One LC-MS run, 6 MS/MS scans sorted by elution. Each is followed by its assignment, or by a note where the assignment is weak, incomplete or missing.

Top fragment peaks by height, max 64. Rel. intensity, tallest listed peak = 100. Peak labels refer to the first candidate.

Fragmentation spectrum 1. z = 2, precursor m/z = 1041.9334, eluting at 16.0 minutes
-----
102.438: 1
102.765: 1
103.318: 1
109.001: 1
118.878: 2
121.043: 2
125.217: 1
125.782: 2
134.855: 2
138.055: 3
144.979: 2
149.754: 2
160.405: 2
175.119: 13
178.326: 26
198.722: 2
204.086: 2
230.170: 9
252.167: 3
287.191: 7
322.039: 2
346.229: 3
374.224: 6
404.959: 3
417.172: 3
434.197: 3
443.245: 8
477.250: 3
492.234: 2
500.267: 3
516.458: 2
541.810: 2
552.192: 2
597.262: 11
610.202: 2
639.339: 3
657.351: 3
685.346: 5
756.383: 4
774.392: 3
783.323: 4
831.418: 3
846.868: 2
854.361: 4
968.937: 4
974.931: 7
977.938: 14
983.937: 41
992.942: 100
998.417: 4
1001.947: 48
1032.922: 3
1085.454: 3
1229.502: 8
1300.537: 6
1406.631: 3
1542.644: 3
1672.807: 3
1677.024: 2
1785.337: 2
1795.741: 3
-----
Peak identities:
mz,ion
175.119,y1+ +R
434.197,y4+ +GSD
597.262,y5+ +Y
1542.644,y17+
287.191,b1+ +(+229.16)-G
374.224,b2+ +S
783.323,b6+
854.361,b7+ +A
998.417,b9+ +GS
1085.454,b10+ +S
1229.502,b12+ +GS
1300.537,b13+ +A
417.172,y4-NH3+
443.245,b3-H3PO4+
500.267,b4-H3PO4+
685.346,b6-H3PO4+
756.383,b7-H3PO4+
346.229,a2+
992.942,parent-H3PO4++
1032.922,parent-H2O++
230.170,whole tag
Possible peptides:
1) (+229.16)-GSS(+79.97)GGQAGSSGSAGQ(+0.98)YGSDR | good, 90%
Molecular formula: C75[13C]4H125N25[15N]O38P | Mass error: +1.5 ppm | Protein: Myozenin-1 (Myoz1, Q9JK37) | Position in protein: 110-129 | Precursor neutral mass: 2081.852 Da | Residues whose order the peaks leave open: G4-Q6, G8-S9, G11-S12, G14-Q15, G17-D19

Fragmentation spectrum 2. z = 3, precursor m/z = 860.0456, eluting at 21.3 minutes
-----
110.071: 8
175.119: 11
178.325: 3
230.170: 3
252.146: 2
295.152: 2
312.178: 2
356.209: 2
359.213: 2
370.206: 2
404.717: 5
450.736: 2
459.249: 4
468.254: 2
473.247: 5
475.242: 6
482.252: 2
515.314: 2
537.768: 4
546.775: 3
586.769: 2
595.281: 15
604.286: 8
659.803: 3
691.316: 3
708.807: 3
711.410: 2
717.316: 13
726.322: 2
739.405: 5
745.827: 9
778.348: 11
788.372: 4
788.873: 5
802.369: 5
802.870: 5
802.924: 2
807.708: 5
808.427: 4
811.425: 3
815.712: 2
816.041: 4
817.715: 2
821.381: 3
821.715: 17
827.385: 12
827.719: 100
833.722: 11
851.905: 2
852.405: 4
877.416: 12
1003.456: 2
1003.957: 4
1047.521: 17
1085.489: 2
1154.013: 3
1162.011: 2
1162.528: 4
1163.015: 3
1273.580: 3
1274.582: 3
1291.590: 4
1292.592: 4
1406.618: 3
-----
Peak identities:
mz,ion
175.119,y1+ +R
312.178,y2+ +H
475.242,y3+ +Y
604.286,y4+ +E
691.316,y5+ +S
778.348,y6+ +S
877.416,y7+ +V
1047.521,y9+ +GI
1291.590,y11+ +ED
1406.618,y12+ +D
359.213,b1+ +(+229.16)-Q(+0.98)
515.314,b2+ +R
295.152,y2-NH3+
1273.580,y11-H2O+
808.427,b5-H3PO4+
404.717,b5-H3PO4++
473.247,b6-H3PO4++
537.768,b7-H3PO4++
595.281,b8-H3PO4++
659.803,b9-H3PO4++
717.316,b10-H3PO4++
745.827,b11-H3PO4++
802.369,b12-H3PO4++
851.905,b13-H3PO4++
1003.456,b16-H3PO4++
827.385,parent-H3PO4+++
110.071,imm(H)
230.170,whole tag
802.870,b12-H3PO4++ isotope
852.405,b13-H3PO4++ isotope
1003.957,b16-H3PO4++ isotope
1274.582,y11-H2O+ isotope
1292.592,y11+ isotope
Possible peptides:
1) (+229.16)-Q(+0.98)RS(+79.97)HSHEDEDGIVSSEYHR | good, 90%
Molecular formula: C100[13C]4H158N32[15N]O42P | Mass error: +2.5 ppm | Protein: Histidine rich calcium binding protein (Hrc, G5E8J6) | Position in protein: 137-155 | Precursor neutral mass: 2577.115 Da | Residues whose order the peaks leave open: S3-E7, E9-D10, G11-I12

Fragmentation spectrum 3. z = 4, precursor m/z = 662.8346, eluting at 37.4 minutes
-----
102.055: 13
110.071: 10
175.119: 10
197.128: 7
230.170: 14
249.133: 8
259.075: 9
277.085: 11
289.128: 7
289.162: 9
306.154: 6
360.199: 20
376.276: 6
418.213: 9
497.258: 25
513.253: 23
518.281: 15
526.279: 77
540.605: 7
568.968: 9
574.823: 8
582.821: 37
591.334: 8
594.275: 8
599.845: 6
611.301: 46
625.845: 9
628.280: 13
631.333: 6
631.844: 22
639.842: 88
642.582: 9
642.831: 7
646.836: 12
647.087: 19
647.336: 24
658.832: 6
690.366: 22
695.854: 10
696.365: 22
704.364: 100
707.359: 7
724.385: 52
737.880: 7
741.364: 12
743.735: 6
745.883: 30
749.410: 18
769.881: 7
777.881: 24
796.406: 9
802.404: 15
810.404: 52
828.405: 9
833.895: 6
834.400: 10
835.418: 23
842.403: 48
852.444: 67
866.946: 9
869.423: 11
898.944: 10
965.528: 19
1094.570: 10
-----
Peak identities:
mz,ion
175.119,y1+ +R
289.162,y2+ +N
360.199,y3+ +A
497.258,y4+ +H
249.133,y4++
611.301,y5+ +N
306.154,y5++
724.385,y6+ +L
852.444,y7+ +Q
965.528,y8+ +I
1094.570,y9+ +E
526.279,b5++
582.821,b6++ +L
639.842,b7++ +N
704.364,b8++ +E
777.881,b9++ +M(+15.99)
842.403,b10++ +E
898.944,b11++ +I
594.275,y5-NH3+
707.359,y6-NH3+
835.418,y7-NH3+
418.213,y7-NH3++
631.333,b7-NH3++
695.854,b8-NH3++
833.895,b10-NH3++
646.836,parent-CH4SO++++
259.075,internal-EM(+15.99)-H2O
277.085,internal-EM(+15.99)
102.055,imm(E)
110.071,imm(H)
230.170,whole tag
647.087,parent-CH4SO++++ isotope
647.336,parent-CH4SO++++ 2nd isotope
834.400,b10-NH3++ isotope
Possible peptides:
1) (+229.16)-K(+229.16)M(+31.99)EGDLNEM(+15.99)EIQLNHANR | good, 85%
Molecular formula: C103[13C]8H184N30[15N]2O38S2 | Mass error: -0.3 ppm | Precursor neutral mass: 2647.309 Da | Residues whose order the peaks leave open: K1-D5

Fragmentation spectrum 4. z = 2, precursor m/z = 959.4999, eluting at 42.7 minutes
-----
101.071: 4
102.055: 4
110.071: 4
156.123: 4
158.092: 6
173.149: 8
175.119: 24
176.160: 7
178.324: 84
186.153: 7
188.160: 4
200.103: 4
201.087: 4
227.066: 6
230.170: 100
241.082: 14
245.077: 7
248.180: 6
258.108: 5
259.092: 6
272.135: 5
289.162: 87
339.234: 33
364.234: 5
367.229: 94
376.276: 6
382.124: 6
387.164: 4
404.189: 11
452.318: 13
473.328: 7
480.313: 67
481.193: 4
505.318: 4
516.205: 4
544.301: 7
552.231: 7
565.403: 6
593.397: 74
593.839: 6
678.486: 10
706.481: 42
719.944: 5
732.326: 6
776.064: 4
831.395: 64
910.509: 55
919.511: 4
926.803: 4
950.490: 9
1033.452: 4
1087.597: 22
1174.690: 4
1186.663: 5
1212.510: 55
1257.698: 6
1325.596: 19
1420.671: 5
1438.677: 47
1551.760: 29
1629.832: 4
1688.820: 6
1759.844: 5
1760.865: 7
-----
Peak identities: none
Possible peptides: no peptide assigned
Precursor neutral mass: 1916.985 Da

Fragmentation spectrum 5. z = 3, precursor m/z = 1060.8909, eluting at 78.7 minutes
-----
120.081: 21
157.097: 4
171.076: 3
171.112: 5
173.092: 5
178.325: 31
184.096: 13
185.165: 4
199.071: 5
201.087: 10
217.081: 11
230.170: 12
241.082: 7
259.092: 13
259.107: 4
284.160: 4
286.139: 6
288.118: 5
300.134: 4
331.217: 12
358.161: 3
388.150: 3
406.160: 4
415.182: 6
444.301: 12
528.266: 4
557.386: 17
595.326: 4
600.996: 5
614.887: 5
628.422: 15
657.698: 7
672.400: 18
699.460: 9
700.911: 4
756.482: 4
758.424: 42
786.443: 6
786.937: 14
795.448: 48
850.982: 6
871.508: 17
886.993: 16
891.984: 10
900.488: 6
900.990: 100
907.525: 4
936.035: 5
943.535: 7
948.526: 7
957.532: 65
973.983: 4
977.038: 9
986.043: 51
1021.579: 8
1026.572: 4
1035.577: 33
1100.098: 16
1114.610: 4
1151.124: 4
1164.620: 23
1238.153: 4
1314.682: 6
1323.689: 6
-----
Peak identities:
mz,ion
331.217,b1+ +(+229.16)-T
444.301,b2+ +L
557.386,b3+ +L
628.422,b4+ +A
699.460,b5+ +A
756.482,b6+ +G
871.508,b7+ +D
614.887,b8++ +K(+229.16)
672.400,b9++ +D
700.911,b10++ +G
758.424,b11++ +D
786.937,b12++ +G
900.990,b13++ +K(+100.02)
957.532,b14++ +I
986.043,b15++ +G
1035.577,b16++ +V
1100.098,b17++ +E
1164.620,b18++ +E
1238.153,b19++ +F
217.081,y2-H2O+
288.118,y3-H2O+
891.984,b13-H2O++
948.526,b14-H2O++
977.038,b15-H2O++
1026.572,b16-H2O++
1323.689,b21-NH3++
157.097,internal-GV
171.112,internal-IG
173.092,internal-AE-CO
201.087,internal-AE
241.082,internal-EE-H2O
259.092,internal-EE
286.139,internal-GK(+100.02)
358.161,internal-VEE
388.150,internal-EEF-H2O
406.160,internal-EEF
415.182,internal-GVEE
120.081,imm(F)
230.170,whole tag
Possible peptides:
1) (+229.16)-TLLAAGDK(+229.16)DGDGK(+100.02)IGVEEFSTLVAES | good, 85%
Molecular formula: C133[13C]8H228N30[15N]2O50 | Mass error: +0.6 ppm | Protein: Parvalbumin alpha (Pvalb, P32848) | Position in protein: 85-110 | Precursor neutral mass: 3179.651 Da | Residues whose order the peaks leave open: S20-S26

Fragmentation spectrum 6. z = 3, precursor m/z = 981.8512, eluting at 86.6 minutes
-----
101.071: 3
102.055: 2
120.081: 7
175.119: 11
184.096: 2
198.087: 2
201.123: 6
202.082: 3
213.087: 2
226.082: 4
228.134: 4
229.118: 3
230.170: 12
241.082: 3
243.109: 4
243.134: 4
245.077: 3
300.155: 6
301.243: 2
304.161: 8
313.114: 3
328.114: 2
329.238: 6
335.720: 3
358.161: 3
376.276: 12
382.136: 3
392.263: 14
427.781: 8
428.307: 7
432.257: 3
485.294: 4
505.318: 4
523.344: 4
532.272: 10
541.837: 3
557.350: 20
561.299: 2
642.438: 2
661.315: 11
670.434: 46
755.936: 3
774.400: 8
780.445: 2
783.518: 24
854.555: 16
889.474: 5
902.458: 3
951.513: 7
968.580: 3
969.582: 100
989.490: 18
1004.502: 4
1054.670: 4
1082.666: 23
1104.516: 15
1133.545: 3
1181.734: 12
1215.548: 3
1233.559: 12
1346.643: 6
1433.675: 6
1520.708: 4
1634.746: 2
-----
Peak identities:
mz,ion
175.119,y1+ +R
304.161,y2+ +E
532.272,y3+ +K(+100.02)
661.315,y4+ +E
774.400,y5+ +I
902.458,y6+ +Q
989.490,y7+ +S
1104.516,y8+ +D
1233.559,y9+ +E
1346.643,y10+ +L
1433.675,y11+ +S
1520.708,y12+ +S
1634.746,y13+ +N
329.238,b1+ +(+229.16)-V
428.307,b2+ +V
557.350,b3+ +E
670.434,b4+ +L
783.518,b5+ +L
854.555,b6+ +A
969.582,b7+ +D
1082.666,b8+ +I
1181.734,b9+ +V
1215.548,y9-H2O+
301.243,a1+
642.438,a4+
1054.670,a8+
201.123,internal-SL
202.082,internal-NS
228.134,internal-VQ
229.118,internal-VE
243.109,internal-QN
243.134,internal-EL
245.077,internal-ED
300.155,internal-LAD
358.161,internal-EK(+100.02)
101.071,imm(Q)
102.055,imm(E)
230.170,whole tag
Possible peptides:
1) (+229.16)-VVELLADIVQNSSLEDSQIEK(+100.02)ER | good, 90%
Molecular formula: C123[13C]4H212N31[15N]O47 | Mass error: +1.0 ppm | Protein: Cytochrome b-c1 complex subunit 1, mitochondrial (Uqcrc1, Q9CZ13) | Position in protein: 143-165 | Precursor neutral mass: 2942.532 Da | Residues whose order the peaks leave open: none

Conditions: The biological material was derived from Mus musculus. Sample conditions: strain: C57BL/6J; material: quadriceps muscle; extract: TiO2 phosphopeptide enrichment (acetyl-lysine flow-through); sex: male; mixed groups: young, aged, aged + Corylin, pooled reference. For digestion, trypsin was used. The instrument used was Orbitrap Fusion Lumos.